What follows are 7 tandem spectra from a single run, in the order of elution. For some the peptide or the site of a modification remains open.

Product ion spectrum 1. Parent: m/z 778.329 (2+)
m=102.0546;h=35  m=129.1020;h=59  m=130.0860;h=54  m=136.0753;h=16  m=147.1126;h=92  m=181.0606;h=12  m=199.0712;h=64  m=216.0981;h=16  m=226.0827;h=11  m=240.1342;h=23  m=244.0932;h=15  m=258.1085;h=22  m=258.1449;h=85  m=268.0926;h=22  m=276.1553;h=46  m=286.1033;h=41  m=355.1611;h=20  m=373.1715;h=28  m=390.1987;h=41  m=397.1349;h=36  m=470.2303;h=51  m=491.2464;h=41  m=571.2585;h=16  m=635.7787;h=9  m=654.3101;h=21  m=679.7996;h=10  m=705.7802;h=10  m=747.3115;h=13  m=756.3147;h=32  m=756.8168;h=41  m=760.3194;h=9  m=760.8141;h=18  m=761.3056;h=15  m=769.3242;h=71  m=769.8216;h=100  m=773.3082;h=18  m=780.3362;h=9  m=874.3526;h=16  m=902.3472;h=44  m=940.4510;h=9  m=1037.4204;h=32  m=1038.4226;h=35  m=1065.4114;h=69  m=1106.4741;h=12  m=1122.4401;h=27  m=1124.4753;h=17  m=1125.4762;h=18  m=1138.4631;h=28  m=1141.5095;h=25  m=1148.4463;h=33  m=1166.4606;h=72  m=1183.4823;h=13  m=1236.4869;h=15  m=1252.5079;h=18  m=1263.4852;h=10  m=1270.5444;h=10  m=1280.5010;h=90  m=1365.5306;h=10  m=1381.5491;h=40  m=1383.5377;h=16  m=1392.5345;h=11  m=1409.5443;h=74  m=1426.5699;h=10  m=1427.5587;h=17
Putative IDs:
1. TN(-nh3)SESDREYTNEK | favoured, 75%
Peak labels:
m=102.0546;h=35 [immonium E]  m=129.1020;h=59 [y1-18]  m=130.0860;h=54 [y1-17]  m=136.0753;h=16 [immonium Y]  m=147.1126;h=92 [y1]  m=181.0606;h=12 [b2-18]  m=199.0712;h=64 [b2]  m=216.0981;h=16 [internal TN]  m=226.0827;h=11 [internal NE-18]  m=240.1342;h=23 [n/a]  m=244.0932;h=15 [internal NE]  m=258.1085;h=22 [a3]  m=258.1449;h=85 [y2-18]  m=268.0926;h=22 [b3-18]  m=276.1553;h=46 [y2]  m=286.1033;h=41 [b3]  m=355.1611;h=20 [n/a]  m=373.1715;h=28 [y3-17]  m=390.1987;h=41 [y3]  m=397.1349;h=36 [b4-18]  m=470.2303;h=51 [y7(2+)]  m=491.2464;h=41 [y4]  m=571.2585;h=16 [y9(2+)]  m=635.7787;h=9 [y10(2+)]  m=654.3101;h=21 [y5]  m=679.7996;h=10 [n/a]  m=705.7802;h=10 [n/a]  m=747.3115;h=13 [n/a]  m=756.3147;h=32 [n/a]  m=756.8168;h=41 [n/a]  m=760.3194;h=9 [n/a]  m=760.8141;h=18 [n/a]  m=761.3056;h=15 [n/a]  m=769.3242;h=71 [precursor-18(2+)]  m=769.8216;h=100 [precursor-17(2+)]  m=773.3082;h=18 [b7]  m=780.3362;h=9 [n/a]  m=874.3526;h=16 [a8]  m=902.3472;h=44 [b8]  m=940.4510;h=9 [n/a]  m=1037.4204;h=32 [a9]  m=1038.4226;h=35 [a9 isotope]  m=1065.4114;h=69 [b9]  m=1106.4741;h=12 [n/a]  m=1122.4401;h=27 [n/a]  m=1124.4753;h=17 [y9-17]  m=1125.4762;h=18 [y9-17 isotope]  m=1138.4631;h=28 [a10]  m=1141.5095;h=25 [y9]  m=1148.4463;h=33 [b10-18]  m=1166.4606;h=72 [b10]  m=1183.4823;h=13 [n/a]  m=1236.4869;h=15 [n/a]  m=1252.5079;h=18 [a11]  m=1263.4852;h=10 [b11-17]  m=1270.5444;h=10 [y10]  m=1280.5010;h=90 [b11]  m=1365.5306;h=10 [n/a]  m=1381.5491;h=40 [a12]  m=1383.5377;h=16 [n/a]  m=1392.5345;h=11 [n/a]  m=1409.5443;h=74 [b12]  m=1426.5699;h=10 [n/a]  m=1427.5587;h=17 [n/a]

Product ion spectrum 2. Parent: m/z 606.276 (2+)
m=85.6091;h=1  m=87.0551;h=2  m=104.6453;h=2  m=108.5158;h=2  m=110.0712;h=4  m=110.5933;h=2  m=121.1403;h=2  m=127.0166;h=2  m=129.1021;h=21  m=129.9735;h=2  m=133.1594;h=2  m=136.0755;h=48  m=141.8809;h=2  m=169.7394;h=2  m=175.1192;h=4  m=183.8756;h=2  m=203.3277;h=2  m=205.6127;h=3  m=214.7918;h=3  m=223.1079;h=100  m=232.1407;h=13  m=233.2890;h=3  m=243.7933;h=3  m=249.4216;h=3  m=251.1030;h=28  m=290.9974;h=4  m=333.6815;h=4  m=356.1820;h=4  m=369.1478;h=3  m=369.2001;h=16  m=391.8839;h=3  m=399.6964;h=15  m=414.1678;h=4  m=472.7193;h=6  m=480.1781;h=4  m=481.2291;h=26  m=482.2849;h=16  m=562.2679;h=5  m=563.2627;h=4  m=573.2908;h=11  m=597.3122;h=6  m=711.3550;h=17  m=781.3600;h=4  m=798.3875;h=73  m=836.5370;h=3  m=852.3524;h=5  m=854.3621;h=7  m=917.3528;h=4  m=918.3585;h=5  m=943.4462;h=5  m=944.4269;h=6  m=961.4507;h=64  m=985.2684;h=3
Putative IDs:
1. SYYSNDLHGR | secure, 99%
Modified residues: none | Formula: C52H74N16O18 | Protein's organism: Prevotella intermedia | Specificity: one end was not made by the enzyme | Stretches of unproven order: S1-Y2
Peak labels:
m=85.6091;h=1 [n/a]  m=87.0551;h=2 [immonium N]  m=104.6453;h=2 [n/a]  m=108.5158;h=2 [n/a]  m=110.0712;h=4 [immonium H]  m=110.5933;h=2 [n/a]  m=121.1403;h=2 [n/a]  m=127.0166;h=2 [n/a]  m=129.1021;h=21 [n/a]  m=129.9735;h=2 [n/a]  m=133.1594;h=2 [n/a]  m=136.0755;h=48 [immonium Y]  m=141.8809;h=2 [n/a]  m=169.7394;h=2 [n/a]  m=175.1192;h=4 [y1]  m=183.8756;h=2 [n/a]  m=203.3277;h=2 [n/a]  m=205.6127;h=3 [n/a]  m=214.7918;h=3 [n/a]  m=223.1079;h=100 [a2]  m=232.1407;h=13 [y2]  m=233.2890;h=3 [n/a]  m=243.7933;h=3 [n/a]  m=249.4216;h=3 [n/a]  m=251.1030;h=28 [b2]  m=290.9974;h=4 [n/a]  m=333.6815;h=4 [n/a]  m=356.1820;h=4 [y6(2+)]  m=369.1478;h=3 [n/a]  m=369.2001;h=16 [y3]  m=391.8839;h=3 [n/a]  m=399.6964;h=15 [y7(2+)]  m=414.1678;h=4 [b3]  m=472.7193;h=6 [y8-17(2+)]  m=480.1781;h=4 [n/a]  m=481.2291;h=26 [y8(2+)]  m=482.2849;h=16 [y4]  m=562.2679;h=5 [n/a]  m=563.2627;h=4 [n/a]  m=573.2908;h=11 [n/a]  m=597.3122;h=6 [y5]  m=711.3550;h=17 [y6]  m=781.3600;h=4 [y7-17]  m=798.3875;h=73 [y7]  m=836.5370;h=3 [n/a]  m=852.3524;h=5 [n/a]  m=854.3621;h=7 [n/a]  m=917.3528;h=4 [n/a]  m=918.3585;h=5 [n/a]  m=943.4462;h=5 [y8-18]  m=944.4269;h=6 [y8-17]  m=961.4507;h=64 [y8]  m=985.2684;h=3 [n/a]

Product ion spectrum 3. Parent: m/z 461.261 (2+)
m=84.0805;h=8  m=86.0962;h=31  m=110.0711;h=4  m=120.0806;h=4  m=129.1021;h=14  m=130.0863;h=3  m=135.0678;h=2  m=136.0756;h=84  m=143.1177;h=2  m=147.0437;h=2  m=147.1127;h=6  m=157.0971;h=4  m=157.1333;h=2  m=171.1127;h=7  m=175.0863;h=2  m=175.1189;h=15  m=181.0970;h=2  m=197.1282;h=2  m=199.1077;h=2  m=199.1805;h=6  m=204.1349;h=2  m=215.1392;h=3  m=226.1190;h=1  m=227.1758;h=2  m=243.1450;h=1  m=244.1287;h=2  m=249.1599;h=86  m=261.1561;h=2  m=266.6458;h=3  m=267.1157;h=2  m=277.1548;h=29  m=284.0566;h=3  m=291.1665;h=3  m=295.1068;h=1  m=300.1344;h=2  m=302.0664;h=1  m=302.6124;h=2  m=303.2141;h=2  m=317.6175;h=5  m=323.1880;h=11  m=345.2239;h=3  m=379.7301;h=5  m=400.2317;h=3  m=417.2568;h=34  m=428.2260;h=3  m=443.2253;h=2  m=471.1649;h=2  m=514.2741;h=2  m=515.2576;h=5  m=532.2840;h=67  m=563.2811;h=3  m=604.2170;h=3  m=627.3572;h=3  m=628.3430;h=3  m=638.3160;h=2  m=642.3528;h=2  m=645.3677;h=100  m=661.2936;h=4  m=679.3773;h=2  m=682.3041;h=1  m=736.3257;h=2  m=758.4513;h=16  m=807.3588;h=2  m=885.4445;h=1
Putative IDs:
1. YLIN(deam)NKR | secure, 99%
Modified residues: deamidation on N4 | Formula: C41H68N12O12 | Stretches of unproven order: none
Peak labels:
m=84.0805;h=8 [immonium K-17]  m=86.0962;h=31 [immonium L/I]  m=110.0711;h=4 [n/a]  m=120.0806;h=4 [n/a]  m=129.1021;h=14 [n/a]  m=130.0863;h=3 [n/a]  m=135.0678;h=2 [n/a]  m=136.0756;h=84 [immonium Y]  m=143.1177;h=2 [n/a]  m=147.0437;h=2 [n/a]  m=147.1127;h=6 [n/a]  m=157.0971;h=4 [n/a]  m=157.1333;h=2 [n/a]  m=171.1127;h=7 [n/a]  m=175.0863;h=2 [n/a]  m=175.1189;h=15 [y1]  m=181.0970;h=2 [n/a]  m=197.1282;h=2 [n/a]  m=199.1077;h=2 [n/a]  m=199.1805;h=6 [internal LI-28]  m=204.1349;h=2 [n/a]  m=215.1392;h=3 [n/a]  m=226.1190;h=1 [n/a]  m=227.1758;h=2 [internal LI]  m=243.1450;h=1 [internal NK]  m=244.1287;h=2 [n/a]  m=249.1599;h=86 [a2]  m=261.1561;h=2 [n/a]  m=266.6458;h=3 [y4(2+)]  m=267.1157;h=2 [n/a]  m=277.1548;h=29 [b2]  m=284.0566;h=3 [n/a]  m=291.1665;h=3 [n/a]  m=295.1068;h=1 [n/a]  m=300.1344;h=2 [n/a]  m=302.0664;h=1 [n/a]  m=302.6124;h=2 [n/a]  m=303.2141;h=2 [y2]  m=317.6175;h=5 [n/a]  m=323.1880;h=11 [y5(2+)]  m=345.2239;h=3 [n/a]  m=379.7301;h=5 [y6(2+)]  m=400.2317;h=3 [y3-17]  m=417.2568;h=34 [y3]  m=428.2260;h=3 [n/a]  m=443.2253;h=2 [n/a]  m=471.1649;h=2 [n/a]  m=514.2741;h=2 [y4-18]  m=515.2576;h=5 [y4-17]  m=532.2840;h=67 [y4]  m=563.2811;h=3 [n/a]  m=604.2170;h=3 [n/a]  m=627.3572;h=3 [n/a]  m=628.3430;h=3 [y5-17]  m=638.3160;h=2 [n/a]  m=642.3528;h=2 [n/a]  m=645.3677;h=100 [y5]  m=661.2936;h=4 [n/a]  m=679.3773;h=2 [n/a]  m=682.3041;h=1 [n/a]  m=736.3257;h=2 [n/a]  m=758.4513;h=16 [y6]  m=807.3588;h=2 [n/a]  m=885.4445;h=1 [n/a]

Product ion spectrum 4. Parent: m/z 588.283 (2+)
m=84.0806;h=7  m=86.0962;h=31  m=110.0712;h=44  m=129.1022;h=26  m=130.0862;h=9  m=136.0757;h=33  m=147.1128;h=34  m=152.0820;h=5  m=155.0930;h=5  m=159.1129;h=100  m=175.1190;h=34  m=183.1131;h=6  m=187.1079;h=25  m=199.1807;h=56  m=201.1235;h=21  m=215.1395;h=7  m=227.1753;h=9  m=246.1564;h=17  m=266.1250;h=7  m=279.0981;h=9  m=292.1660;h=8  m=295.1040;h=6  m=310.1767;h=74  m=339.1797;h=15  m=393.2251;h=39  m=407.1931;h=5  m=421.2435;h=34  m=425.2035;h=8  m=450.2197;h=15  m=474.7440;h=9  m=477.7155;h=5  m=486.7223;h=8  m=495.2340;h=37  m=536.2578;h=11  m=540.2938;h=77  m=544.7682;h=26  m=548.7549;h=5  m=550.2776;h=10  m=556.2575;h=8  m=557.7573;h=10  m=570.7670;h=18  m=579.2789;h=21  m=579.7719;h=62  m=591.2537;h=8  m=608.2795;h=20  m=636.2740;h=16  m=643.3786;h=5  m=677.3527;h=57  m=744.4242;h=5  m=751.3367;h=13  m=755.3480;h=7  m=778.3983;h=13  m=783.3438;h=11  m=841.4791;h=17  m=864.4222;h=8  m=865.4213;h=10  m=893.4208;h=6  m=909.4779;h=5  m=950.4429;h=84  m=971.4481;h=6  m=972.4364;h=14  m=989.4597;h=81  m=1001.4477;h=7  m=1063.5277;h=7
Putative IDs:
1. SVD(-h2o)NTHFFAR | probable, 90%
Modified residues: dehydration on D3 | Formula: C53H74N16O15 | Stretches of unproven order: D3-N4
Peak labels:
m=84.0806;h=7 [n/a]  m=86.0962;h=31 [n/a]  m=110.0712;h=44 [immonium H]  m=129.1022;h=26 [n/a]  m=130.0862;h=9 [n/a]  m=136.0757;h=33 [n/a]  m=147.1128;h=34 [n/a]  m=152.0820;h=5 [n/a]  m=155.0930;h=5 [n/a]  m=159.1129;h=100 [a2]  m=175.1190;h=34 [y1]  m=183.1131;h=6 [n/a]  m=187.1079;h=25 [b2]  m=199.1807;h=56 [n/a]  m=201.1235;h=21 [n/a]  m=215.1395;h=7 [n/a]  m=227.1753;h=9 [n/a]  m=246.1564;h=17 [y2]  m=266.1250;h=7 [n/a]  m=279.0981;h=9 [n/a]  m=292.1660;h=8 [n/a]  m=295.1040;h=6 [n/a]  m=310.1767;h=74 [n/a]  m=339.1797;h=15 [y5(2+)]  m=393.2251;h=39 [y3]  m=407.1931;h=5 [n/a]  m=421.2435;h=34 [n/a]  m=425.2035;h=8 [n/a]  m=450.2197;h=15 [n/a]  m=474.7440;h=9 [n/a]  m=477.7155;h=5 [n/a]  m=486.7223;h=8 [y8-17(2+)]  m=495.2340;h=37 [y8(2+)]  m=536.2578;h=11 [y9-17(2+)]  m=540.2938;h=77 [y4]  m=544.7682;h=26 [y9(2+)]  m=548.7549;h=5 [n/a]  m=550.2776;h=10 [n/a]  m=556.2575;h=8 [n/a]  m=557.7573;h=10 [n/a]  m=570.7670;h=18 [n/a]  m=579.2789;h=21 [precursor-18(2+)]  m=579.7719;h=62 [precursor-17(2+)]  m=591.2537;h=8 [n/a]  m=608.2795;h=20 [a6]  m=636.2740;h=16 [b6]  m=643.3786;h=5 [n/a]  m=677.3527;h=57 [y5]  m=744.4242;h=5 [n/a]  m=751.3367;h=13 [n/a]  m=755.3480;h=7 [a7]  m=778.3983;h=13 [y6]  m=783.3438;h=11 [b7]  m=841.4791;h=17 [n/a]  m=864.4222;h=8 [n/a]  m=865.4213;h=10 [n/a]  m=893.4208;h=6 [n/a]  m=909.4779;h=5 [n/a]  m=950.4429;h=84 [n/a]  m=971.4481;h=6 [y8-18]  m=972.4364;h=14 [y8-17]  m=989.4597;h=81 [y8]  m=1001.4477;h=7 [b9]  m=1063.5277;h=7 [n/a]

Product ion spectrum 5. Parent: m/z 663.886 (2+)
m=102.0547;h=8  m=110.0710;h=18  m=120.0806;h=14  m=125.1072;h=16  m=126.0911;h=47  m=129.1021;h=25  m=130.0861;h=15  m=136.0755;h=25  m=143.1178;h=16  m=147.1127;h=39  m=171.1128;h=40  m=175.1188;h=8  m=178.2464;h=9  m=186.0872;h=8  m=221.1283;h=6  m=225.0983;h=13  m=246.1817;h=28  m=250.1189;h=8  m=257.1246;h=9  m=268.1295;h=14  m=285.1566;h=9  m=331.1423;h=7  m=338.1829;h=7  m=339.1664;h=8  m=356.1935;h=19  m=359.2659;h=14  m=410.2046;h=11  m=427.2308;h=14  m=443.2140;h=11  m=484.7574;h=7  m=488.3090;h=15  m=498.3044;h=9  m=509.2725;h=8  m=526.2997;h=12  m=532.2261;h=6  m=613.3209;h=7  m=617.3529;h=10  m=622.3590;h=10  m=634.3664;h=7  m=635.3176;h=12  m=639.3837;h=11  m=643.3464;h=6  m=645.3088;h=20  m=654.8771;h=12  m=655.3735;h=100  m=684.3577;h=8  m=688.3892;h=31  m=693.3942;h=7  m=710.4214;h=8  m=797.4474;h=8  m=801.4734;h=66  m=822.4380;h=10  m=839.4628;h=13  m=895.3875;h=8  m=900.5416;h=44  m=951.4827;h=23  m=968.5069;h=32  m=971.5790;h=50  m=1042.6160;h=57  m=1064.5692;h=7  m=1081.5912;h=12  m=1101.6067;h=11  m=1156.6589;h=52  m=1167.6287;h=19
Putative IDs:
1. (ac)-KNAAVLAEELVK | probable, 90%
Modified residues: acetylation on the N-terminus | Formula: C59H103N15O19 | Protein's organism: Prevotella intermedia | Stretches of unproven order: none
Peak labels:
m=102.0547;h=8 [immonium E]  m=110.0710;h=18 [n/a]  m=120.0806;h=14 [n/a]  m=125.1072;h=16 [n/a]  m=126.0911;h=47 [n/a]  m=129.1021;h=25 [y1-18]  m=130.0861;h=15 [y1-17]  m=136.0755;h=25 [n/a]  m=143.1178;h=16 [a1]  m=147.1127;h=39 [y1]  m=171.1128;h=40 [b1]  m=175.1188;h=8 [n/a]  m=178.2464;h=9 [n/a]  m=186.0872;h=8 [internal NA]  m=221.1283;h=6 [n/a]  m=225.0983;h=13 [n/a]  m=246.1817;h=28 [y2]  m=250.1189;h=8 [n/a]  m=257.1246;h=9 [internal NAA]  m=268.1295;h=14 [b2-17]  m=285.1566;h=9 [b2]  m=331.1423;h=7 [n/a]  m=338.1829;h=7 [b3-18]  m=339.1664;h=8 [b3-17]  m=356.1935;h=19 [b3]  m=359.2659;h=14 [y3]  m=410.2046;h=11 [b4-17]  m=427.2308;h=14 [b4]  m=443.2140;h=11 [internal LAEE]  m=484.7574;h=7 [b9(2+)]  m=488.3090;h=15 [y4]  m=498.3044;h=9 [a5]  m=509.2725;h=8 [b5-17]  m=526.2997;h=12 [b5]  m=532.2261;h=6 [n/a]  m=613.3209;h=7 [n/a]  m=617.3529;h=10 [y5]  m=622.3590;h=10 [b6-17]  m=634.3664;h=7 [n/a]  m=635.3176;h=12 [n/a]  m=639.3837;h=11 [b6]  m=643.3464;h=6 [n/a]  m=645.3088;h=20 [n/a]  m=654.8771;h=12 [precursor-18(2+)]  m=655.3735;h=100 [precursor-17(2+)]  m=684.3577;h=8 [n/a]  m=688.3892;h=31 [y6]  m=693.3942;h=7 [b7-17]  m=710.4214;h=8 [b7]  m=797.4474;h=8 [n/a]  m=801.4734;h=66 [y7]  m=822.4380;h=10 [b8-17]  m=839.4628;h=13 [b8]  m=895.3875;h=8 [n/a]  m=900.5416;h=44 [y8]  m=951.4827;h=23 [b9-17]  m=968.5069;h=32 [b9]  m=971.5790;h=50 [y9]  m=1042.6160;h=57 [y10]  m=1064.5692;h=7 [b10-17]  m=1081.5912;h=12 [b10]  m=1101.6067;h=11 [n/a]  m=1156.6589;h=52 [y11]  m=1167.6287;h=19 [n/a]

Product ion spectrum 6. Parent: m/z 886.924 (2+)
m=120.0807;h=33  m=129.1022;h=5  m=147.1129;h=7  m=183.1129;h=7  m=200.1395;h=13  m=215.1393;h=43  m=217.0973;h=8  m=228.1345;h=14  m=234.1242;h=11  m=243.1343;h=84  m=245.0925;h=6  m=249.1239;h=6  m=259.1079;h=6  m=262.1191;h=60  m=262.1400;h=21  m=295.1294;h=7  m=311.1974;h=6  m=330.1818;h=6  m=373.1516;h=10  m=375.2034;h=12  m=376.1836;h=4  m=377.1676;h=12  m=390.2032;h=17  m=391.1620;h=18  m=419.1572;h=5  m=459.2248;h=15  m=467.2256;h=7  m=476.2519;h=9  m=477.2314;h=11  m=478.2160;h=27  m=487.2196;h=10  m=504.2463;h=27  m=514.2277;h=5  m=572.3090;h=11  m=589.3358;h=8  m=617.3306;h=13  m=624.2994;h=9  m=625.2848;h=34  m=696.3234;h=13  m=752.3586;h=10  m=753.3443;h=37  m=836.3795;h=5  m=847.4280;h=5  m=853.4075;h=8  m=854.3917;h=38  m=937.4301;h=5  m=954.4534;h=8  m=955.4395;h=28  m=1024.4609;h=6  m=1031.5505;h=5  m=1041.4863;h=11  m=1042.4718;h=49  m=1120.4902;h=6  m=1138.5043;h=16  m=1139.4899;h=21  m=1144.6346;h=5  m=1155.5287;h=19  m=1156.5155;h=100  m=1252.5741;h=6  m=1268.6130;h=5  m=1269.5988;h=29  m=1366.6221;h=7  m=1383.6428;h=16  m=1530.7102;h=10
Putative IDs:
1. LEFNINSTTGAFTN(deam)DK | probable, 95%
Modified residues: deamidation on N14 | Formula: C77H117N19O29 | Stretches of unproven order: L1-E2
Peak labels:
m=120.0807;h=33 [immonium F]  m=129.1022;h=5 [y1-18]  m=147.1129;h=7 [y1]  m=183.1129;h=7 [n/a]  m=200.1395;h=13 [internal NI-28]  m=215.1393;h=43 [a2]  m=217.0973;h=8 [n/a]  m=228.1345;h=14 [internal NI]  m=234.1242;h=11 [internal FN-28]  m=243.1343;h=84 [b2]  m=245.0925;h=6 [n/a]  m=249.1239;h=6 [internal FT]  m=259.1079;h=6 [n/a]  m=262.1191;h=60 [internal FN]  m=262.1400;h=21 [y2]  m=295.1294;h=7 [n/a]  m=311.1974;h=6 [n/a]  m=330.1818;h=6 [n/a]  m=373.1516;h=10 [internal EFN-18]  m=375.2034;h=12 [internal FNI]  m=376.1836;h=4 [n/a]  m=377.1676;h=12 [y3]  m=390.2032;h=17 [b3]  m=391.1620;h=18 [internal EFN]  m=419.1572;h=5 [n/a]  m=459.2248;h=15 [n/a]  m=467.2256;h=7 [n/a]  m=476.2519;h=9 [a4]  m=477.2314;h=11 [n/a]  m=478.2160;h=27 [y4]  m=487.2196;h=10 [b4-17]  m=504.2463;h=27 [b4]  m=514.2277;h=5 [n/a]  m=572.3090;h=11 [n/a]  m=589.3358;h=8 [a5]  m=617.3306;h=13 [b5]  m=624.2994;h=9 [n/a]  m=625.2848;h=34 [y5]  m=696.3234;h=13 [y6]  m=752.3586;h=10 [n/a]  m=753.3443;h=37 [y7]  m=836.3795;h=5 [y8-18]  m=847.4280;h=5 [n/a]  m=853.4075;h=8 [n/a]  m=854.3917;h=38 [y8]  m=937.4301;h=5 [y9-18]  m=954.4534;h=8 [n/a]  m=955.4395;h=28 [y9]  m=1024.4609;h=6 [y10-18]  m=1031.5505;h=5 [n/a]  m=1041.4863;h=11 [n/a]  m=1042.4718;h=49 [y10]  m=1120.4902;h=6 [n/a]  m=1138.5043;h=16 [y11-18]  m=1139.4899;h=21 [y11-17]  m=1144.6346;h=5 [n/a]  m=1155.5287;h=19 [n/a]  m=1156.5155;h=100 [y11]  m=1252.5741;h=6 [y12-17]  m=1268.6130;h=5 [n/a]  m=1269.5988;h=29 [y12]  m=1366.6221;h=7 [y13-17]  m=1383.6428;h=16 [y13]  m=1530.7102;h=10 [y14]

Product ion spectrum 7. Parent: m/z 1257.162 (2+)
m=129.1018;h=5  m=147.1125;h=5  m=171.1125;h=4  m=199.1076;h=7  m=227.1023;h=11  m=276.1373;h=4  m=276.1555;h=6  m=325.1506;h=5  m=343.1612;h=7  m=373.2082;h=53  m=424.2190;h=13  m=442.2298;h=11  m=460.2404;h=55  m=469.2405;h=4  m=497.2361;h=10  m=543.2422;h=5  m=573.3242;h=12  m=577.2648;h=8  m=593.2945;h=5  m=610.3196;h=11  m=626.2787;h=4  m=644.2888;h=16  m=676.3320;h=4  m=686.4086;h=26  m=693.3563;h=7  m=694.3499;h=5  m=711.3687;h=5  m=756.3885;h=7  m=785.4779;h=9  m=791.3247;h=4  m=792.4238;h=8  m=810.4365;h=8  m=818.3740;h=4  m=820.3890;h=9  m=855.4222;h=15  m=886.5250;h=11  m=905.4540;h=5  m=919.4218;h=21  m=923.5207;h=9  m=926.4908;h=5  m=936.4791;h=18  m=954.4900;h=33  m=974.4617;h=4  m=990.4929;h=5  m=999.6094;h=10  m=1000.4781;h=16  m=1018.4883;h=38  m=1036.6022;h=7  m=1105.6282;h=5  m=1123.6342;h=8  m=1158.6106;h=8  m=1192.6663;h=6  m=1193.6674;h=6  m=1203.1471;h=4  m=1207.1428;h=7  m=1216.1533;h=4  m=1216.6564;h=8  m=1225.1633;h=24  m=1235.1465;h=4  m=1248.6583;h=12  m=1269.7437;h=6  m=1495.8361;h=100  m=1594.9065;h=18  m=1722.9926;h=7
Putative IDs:
1. TPGSVSDM(ox)KVPENGVLTVLISPEK | secure, 99%
Modified residues: oxidation on M8 | Formula: C109H185N27O38S | Specificity: one end was not made by the enzyme | Stretches of unproven order: T1-P2, G3-S4, S6-D7, P11-E12, N13-V15
Peak labels:
m=129.1018;h=5 [y1-18]  m=147.1125;h=5 [y1]  m=171.1125;h=4 [a2]  m=199.1076;h=7 [b2]  m=227.1023;h=11 [internal PE]  m=276.1373;h=4 [internal M(ox)K]  m=276.1555;h=6 [y2]  m=325.1506;h=5 [b4-18]  m=343.1612;h=7 [b4]  m=373.2082;h=53 [y3]  m=424.2190;h=13 [b5-18]  m=442.2298;h=11 [b5]  m=460.2404;h=55 [y4]  m=469.2405;h=4 [n/a]  m=497.2361;h=10 [internal PENGV]  m=543.2422;h=5 [internal PGSVSD]  m=573.3242;h=12 [y5]  m=577.2648;h=8 [n/a]  m=593.2945;h=5 [n/a]  m=610.3196;h=11 [internal PENGVL]  m=626.2787;h=4 [b7-18]  m=644.2888;h=16 [b7]  m=676.3320;h=4 [n/a]  m=686.4086;h=26 [y6]  m=693.3563;h=7 [n/a]  m=694.3499;h=5 [n/a]  m=711.3687;h=5 [n/a]  m=756.3885;h=7 [n/a]  m=785.4779;h=9 [y7]  m=791.3247;h=4 [b8]  m=792.4238;h=8 [n/a]  m=810.4365;h=8 [n/a]  m=818.3740;h=4 [n/a]  m=820.3890;h=9 [n/a]  m=855.4222;h=15 [b9-64]  m=886.5250;h=11 [y8]  m=905.4540;h=5 [b18-18(2+)]  m=919.4218;h=21 [b9]  m=923.5207;h=9 [n/a]  m=926.4908;h=5 [n/a]  m=936.4791;h=18 [n/a]  m=954.4900;h=33 [b10-64]  m=974.4617;h=4 [n/a]  m=990.4929;h=5 [a10]  m=999.6094;h=10 [y9]  m=1000.4781;h=16 [b10-18]  m=1018.4883;h=38 [b10]  m=1036.6022;h=7 [n/a]  m=1105.6282;h=5 [n/a]  m=1123.6342;h=8 [n/a]  m=1158.6106;h=8 [n/a]  m=1192.6663;h=6 [n/a]  m=1193.6674;h=6 [n/a]  m=1203.1471;h=4 [n/a]  m=1207.1428;h=7 [n/a]  m=1216.1533;h=4 [n/a]  m=1216.6564;h=8 [n/a]  m=1225.1633;h=24 [precursor-64(2+)]  m=1235.1465;h=4 [n/a]  m=1248.6583;h=12 [precursor-17(2+)]  m=1269.7437;h=6 [y12]  m=1495.8361;h=100 [y14]  m=1594.9065;h=18 [y15]  m=1722.9926;h=7 [y16]

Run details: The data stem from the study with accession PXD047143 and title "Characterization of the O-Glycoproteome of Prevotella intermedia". Sampled organism(s): Prevotella intermedia ATCC 25611 = DSM 20706. The protease used was trypsin. The instrument was Orbitrap Fusion Lumos.